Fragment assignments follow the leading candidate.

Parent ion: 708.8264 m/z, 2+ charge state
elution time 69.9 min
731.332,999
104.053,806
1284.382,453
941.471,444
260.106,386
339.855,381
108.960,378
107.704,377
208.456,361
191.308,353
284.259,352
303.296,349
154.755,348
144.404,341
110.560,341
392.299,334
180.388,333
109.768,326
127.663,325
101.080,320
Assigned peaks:
104.053,M immonium
260.106,b2
731.332,y6
941.471,y8
ID: MQSEPIPEGWDK
Estimated confidence: 90%
Calculated monoisotopic mass: 1415.6391 Da
Precursor error: -0.6 ppm
Bond coverage: 3 of 11
Source protein: Zgc:136472 (zgc:136472, A0A671XCP7)
Location: 362-373
Taxon: Sparus aurata
Neutral mass: 1415.638 Da

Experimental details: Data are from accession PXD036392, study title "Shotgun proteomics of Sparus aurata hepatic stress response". The material is from Sparus aurata. Digestion enzyme: trypsin. Spectra were acquired on Q Exactive.